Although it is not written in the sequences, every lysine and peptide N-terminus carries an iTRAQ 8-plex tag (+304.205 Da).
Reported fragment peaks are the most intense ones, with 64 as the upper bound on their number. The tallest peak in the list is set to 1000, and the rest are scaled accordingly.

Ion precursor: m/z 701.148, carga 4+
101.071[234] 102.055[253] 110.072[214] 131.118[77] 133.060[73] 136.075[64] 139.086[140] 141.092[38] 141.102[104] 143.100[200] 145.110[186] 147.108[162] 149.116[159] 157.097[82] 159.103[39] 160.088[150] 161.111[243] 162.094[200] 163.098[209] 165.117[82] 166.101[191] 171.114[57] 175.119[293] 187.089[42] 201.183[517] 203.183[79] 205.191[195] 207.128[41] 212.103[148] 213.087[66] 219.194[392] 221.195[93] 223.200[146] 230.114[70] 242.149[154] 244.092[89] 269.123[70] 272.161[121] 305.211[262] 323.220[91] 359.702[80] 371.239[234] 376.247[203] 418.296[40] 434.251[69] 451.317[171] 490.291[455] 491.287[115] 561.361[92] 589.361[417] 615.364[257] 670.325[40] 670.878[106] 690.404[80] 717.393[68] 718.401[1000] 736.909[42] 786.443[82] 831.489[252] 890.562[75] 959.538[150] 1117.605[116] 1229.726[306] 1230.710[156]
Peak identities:
  101.071 immonium Q
  102.055 immonium E
  175.119 y1
  269.123 int. PGN
  272.161 int. TGL
  305.211 tag ion
  371.239 y3
  376.247 b1
  490.291 b2
  561.361 a3
  589.361 b3
  615.364 y9(2+)
  670.878 y10-NH3(2+)
  690.404 a4
  718.401 b4
  736.909 y11(2+)
  786.443 y12(2+)
  831.489 b5
  890.562 y5
  959.538 b6
  1117.605 b8
  1229.726 y9
  1230.710 b9
Peptide: ANVELQTGLVDQPGNASKPVR (prob. 0.99)
Modified residues: only the fixed ones | Elemental formula: C107[13C]14H205N35[15N]2O38 | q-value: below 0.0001 | Species: Acanthochromis polyacanthus | Measured neutral mass: 2800.563 Da | Stretches of unproven order: T7-G8, D11-Q12, P13-A16, S17-K18, P19-V20

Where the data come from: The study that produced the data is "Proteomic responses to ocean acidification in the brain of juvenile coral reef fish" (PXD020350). Material from Acanthochromis polyacanthus was analysed. Sample details: material: whole brain; time: juvenile, 5 weeks old; extract: protein, tryptic peptides, SCX fractionated; mixed channels: control and elevated CO2 (short-term, long-term, inter-generational) for sensitive and tolerant parental phenotypes. Proteins were digested with trypsin. The mass spectrometer used for acquisition was Q Exactive HF.